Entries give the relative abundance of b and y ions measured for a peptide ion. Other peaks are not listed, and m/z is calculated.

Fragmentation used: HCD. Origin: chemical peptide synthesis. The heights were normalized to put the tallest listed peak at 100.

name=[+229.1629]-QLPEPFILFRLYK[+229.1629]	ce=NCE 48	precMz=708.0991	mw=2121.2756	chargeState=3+
120.081 | 11 "Imm-F"
358.229 | 100 "b1+"
376.276 | 24 "y1+"
404.766 | 1 "y4++"
471.313 | 47 "b2+"
478.300 | 1 "y5++"
534.842 | 1 "y6++"
539.339 | 18 "y2+"
568.366 | 2 "b3+"
591.384 | 2 "y7++"
652.423 | 12 "y3+"
697.408 | 34 "b4+"
713.445 | 10 "y9++"
794.461 | 1 "b5+"
808.524 | 1 "y4+"
826.492 | 4 "y11++"
883.034 | 1 "y12++"
941.529 | 7 "b6+"
955.593 | 2 "y5+"
1054.613 | 1 "b7+"
1181.761 | 1 "y7+"
1425.882 | 4 "y9+"
1651.977 | 1 "y11+"
END

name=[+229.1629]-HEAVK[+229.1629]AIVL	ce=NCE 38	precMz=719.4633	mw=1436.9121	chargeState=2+
231.170 | 5 "y2+"
367.229 | 27 "b1+"
496.272 | 26 "b2+"
512.321 | 36 "b5++"
547.840 | 88 "b6++"
567.309 | 21 "b3+"
604.382 | 100 "b7++"
653.916 | 48 "b8++"
666.377 | 19 "b4+"
772.549 | 13 "y5+"
871.618 | 6 "y6+"
942.655 | 11 "y7+"
1023.635 | 2 "b5+"
1071.698 | 12 "y8+"
1094.672 | 2 "b6+"
END

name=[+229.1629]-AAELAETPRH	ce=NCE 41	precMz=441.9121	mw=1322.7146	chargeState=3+
156.077 | 32 "y1+"
205.119 | 4 "y3++"
255.643 | 2 "y4++"
301.207 | 17 "b1+"
312.178 | 4 "y2+"
372.244 | 38 "b2+"
409.231 | 34 "y3+"
501.287 | 100 "b3+"
510.278 | 13 "y4+"
614.371 | 29 "b4+"
639.321 | 11 "y5+"
685.408 | 8 "b5+"
710.358 | 8 "y6+"
814.451 | 2 "b6+"
END

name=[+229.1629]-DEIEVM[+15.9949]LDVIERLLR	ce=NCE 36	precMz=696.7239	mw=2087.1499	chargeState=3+
175.119 | 57 "y1+"
279.198 | 33 "y4++"
288.203 | 5 "y2+"
345.197 | 14 "b1+"
401.287 | 5 "y3+"
449.795 | 100 "y7++"
474.240 | 19 "b2+"
563.851 | 5 "y9++"
587.324 | 24 "b3+"
716.366 | 62 "b4+"
815.435 | 43 "b5+"
872.487 | 5 "y14++"
900.984 | 5 "b13++"
957.526 | 10 "b14++"
962.470 | 5 "b6+"
1190.581 | 10 "b8+"
END

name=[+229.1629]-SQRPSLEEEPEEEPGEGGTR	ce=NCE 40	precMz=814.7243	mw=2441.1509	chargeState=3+
175.119 | 25 "y1+"
276.167 | 3 "y2+"
301.185 | 8 "b3++"
317.202 | 10 "b1+"
333.188 | 4 "y3+"
337.167 | 6 "y7++"
349.711 | 1 "b4++"
390.210 | 42 "y4+"
393.227 | 4 "b5++"
445.261 | 10 "b2+"
449.769 | 3 "b6++"
514.290 | 22 "b7++"
519.252 | 5 "y5+"
576.274 | 15 "y6+"
578.812 | 26 "b8++"
601.362 | 8 "b3+"
643.333 | 32 "b9++"
673.326 | 100 "y7+"
691.859 | 11 "b10++"
756.381 | 20 "b11++"
802.369 | 19 "y8+"
820.902 | 11 "b12++"
885.423 | 7 "b13++"
898.531 | 2 "b6+"
931.412 | 19 "y9+"
1027.573 | 9 "b7+"
1060.454 | 11 "y10+"
1134.527 | 2 "b19++"
1156.616 | 11 "b8+"
1157.507 | 39 "y11+"
1285.659 | 11 "b9+"
1415.592 | 4 "y13+"
1511.754 | 2 "b11+"
1544.635 | 2 "y14+"
1640.797 | 2 "b12+"
1657.719 | 1 "y15+"
1769.839 | 1 "b13+"
1841.804 | 5 "y17+"
END

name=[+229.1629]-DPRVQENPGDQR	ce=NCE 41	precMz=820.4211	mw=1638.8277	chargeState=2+
175.119 | 13 "y1+"
303.178 | 93 "y2+"
345.197 | 16 "b1+"
572.279 | 11 "y5+"
599.800 | 2 "y10++"
648.326 | 100 "y11++"
686.322 | 9 "y6+"
815.364 | 4 "y7+"
943.423 | 7 "y8+"
1042.491 | 13 "y9+"
1068.564 | 1 "b7+"
1295.645 | 1 "y11+"
1337.665 | 3 "b10+"
END

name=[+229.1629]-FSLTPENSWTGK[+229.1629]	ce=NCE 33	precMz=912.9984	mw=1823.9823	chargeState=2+
376.276 | 14 "y1+"
377.239 | 41 "b1+"
433.297 | 36 "y2+"
464.271 | 41 "b2+"
534.345 | 36 "y3+"
574.301 | 5 "y8++"
577.355 | 55 "b3+"
678.402 | 100 "b4+"
720.424 | 18 "y4+"
807.456 | 18 "y5+"
921.499 | 18 "y6+"
1018.541 | 9 "b7+"
1105.573 | 9 "b8+"
1147.594 | 82 "y8+"
1248.642 | 18 "y9+"
1361.726 | 5 "y10+"
1448.758 | 9 "y11+"
END

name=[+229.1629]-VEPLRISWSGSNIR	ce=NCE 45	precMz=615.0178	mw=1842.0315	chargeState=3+
175.119 | 80 "y1+"
288.203 | 10 "y2+"
329.239 | 40 "b1+"
402.246 | 3 "y3+"
412.763 | 9 "b5++"
458.281 | 100 "b2+"
469.305 | 1 "b6++"
489.278 | 3 "y4+"
512.821 | 6 "b7++"
546.299 | 13 "y5+"
555.334 | 24 "b3+"
588.318 | 2 "y10++"
605.861 | 3 "b8++"
633.331 | 33 "y6+"
649.377 | 6 "b9++"
668.418 | 16 "b4+"
677.888 | 9 "b10++"
693.386 | 17 "y12++"
721.404 | 4 "b11++"
757.907 | 1 "y13++"
778.425 | 7 "b12++"
819.411 | 19 "y7+"
824.519 | 1 "b5+"
834.967 | 3 "b13++"
906.443 | 40 "y8+"
1019.527 | 22 "y9+"
END

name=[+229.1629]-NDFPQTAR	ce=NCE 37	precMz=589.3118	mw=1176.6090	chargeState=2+
175.119 | 35 "y1+"
246.156 | 6 "y2+"
344.213 | 9 "b1+"
347.204 | 3 "y3+"
459.240 | 93 "b2+"
475.262 | 3 "y4+"
572.315 | 24 "y5+"
606.308 | 81 "b3+"
703.361 | 7 "b4+"
719.383 | 100 "y6+"
831.420 | 28 "b5+"
834.410 | 12 "y7+"
932.468 | 12 "b6+"
1003.505 | 17 "b7+"
END

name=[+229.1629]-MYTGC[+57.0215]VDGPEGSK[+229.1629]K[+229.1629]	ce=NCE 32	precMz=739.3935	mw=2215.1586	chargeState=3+
361.211 | 9 "b1+"
367.270 | 1 "y2++"
376.276 | 6 "y1+"
410.786 | 2 "y3++"
439.297 | 15 "y4++"
524.274 | 6 "b2+"
552.345 | 7 "y6++"
580.856 | 100 "y7++"
625.322 | 4 "b3+"
638.369 | 5 "y8++"
682.343 | 3 "b4+"
687.903 | 2 "y9++"
767.919 | 2 "y10++"
796.429 | 6 "y11++"
820.566 | 1 "y3+"
842.374 | 5 "b5+"
846.953 | 9 "y12++"
877.587 | 4 "y4+"
920.952 | 2 "b13++"
928.485 | 11 "y13++"
941.442 | 3 "b6+"
1056.469 | 39 "b7+"
1103.682 | 2 "y6+"
1113.491 | 4 "b8+"
1160.704 | 5 "y7+"
1275.731 | 3 "y8+"
1339.586 | 3 "b10+"
END

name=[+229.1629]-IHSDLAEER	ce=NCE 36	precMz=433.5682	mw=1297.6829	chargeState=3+
175.119 | 38 "y1+"
240.660 | 59 "b2++"
284.176 | 19 "b3++"
304.162 | 51 "y2+"
341.690 | 100 "b4++"
343.254 | 88 "b1+"
398.232 | 7 "b5++"
433.204 | 26 "y3+"
433.750 | 3 "b6++"
478.725 | 2 "y8++"
480.313 | 31 "b2+"
504.241 | 66 "y4+"
567.345 | 3 "b3+"
617.325 | 44 "y5+"
682.372 | 25 "b4+"
732.352 | 19 "y6+"
795.456 | 1 "b5+"
819.384 | 14 "y7+"
866.493 | 1 "b6+"
END

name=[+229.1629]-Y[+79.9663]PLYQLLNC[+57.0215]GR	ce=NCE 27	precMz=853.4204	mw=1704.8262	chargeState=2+
175.119 | 10 "y1+"
232.140 | 4 "y2+"
392.171 | 11 "y3+"
473.200 | 100 "b1+"
506.214 | 16 "y4+"
617.324 | 4 "y10++"
619.298 | 12 "y5+"
683.337 | 11 "b3+"
732.382 | 8 "y6+"
846.400 | 19 "b4+"
860.441 | 10 "y7+"
974.459 | 13 "b5+"
1023.504 | 8 "y8+"
1087.543 | 10 "b6+"
1200.627 | 9 "b7+"
1233.641 | 52 "y10+"
1314.670 | 7 "b8+"
END

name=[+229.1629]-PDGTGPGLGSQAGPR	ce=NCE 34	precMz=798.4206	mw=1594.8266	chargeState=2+
175.119 | 5 "y1+"
272.172 | 4 "y2+"
329.193 | 5 "y3+"
400.230 | 5 "y4+"
442.250 | 100 "b2+"
499.271 | 6 "b3+"
528.289 | 2 "y5+"
600.319 | 13 "b4+"
615.321 | 2 "y6+"
657.341 | 13 "b5+"
672.342 | 6 "y7+"
754.393 | 1 "b6+"
785.426 | 2 "y8+"
811.415 | 6 "b7+"
842.448 | 2 "y9+"
924.499 | 7 "b8+"
939.501 | 8 "y10+"
981.520 | 3 "b9+"
996.522 | 11 "y11+"
1068.552 | 2 "b10+"
1097.570 | 3 "y12+"
1154.591 | 39 "y13+"
1196.611 | 5 "b11+"
1267.648 | 4 "b12+"
1269.618 | 3 "y14+"
1324.669 | 3 "b13+"
END

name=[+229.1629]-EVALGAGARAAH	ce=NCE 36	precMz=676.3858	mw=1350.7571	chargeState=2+
156.077 | 100 "y1+"
227.114 | 12 "y2+"
298.151 | 9 "y3+"
359.213 | 75 "b1+"
458.281 | 43 "b2+"
527.814 | 31 "b9++"
529.318 | 48 "b3+"
563.333 | 11 "b10++"
582.311 | 7 "y6+"
598.851 | 20 "b11++"
642.402 | 29 "b4+"
653.348 | 7 "y7+"
699.424 | 20 "b5+"
710.369 | 33 "y8+"
770.461 | 15 "b6+"
823.453 | 17 "y9+"
827.482 | 15 "b7+"
894.490 | 35 "y10+"
898.520 | 10 "b8+"
993.559 | 38 "y11+"
END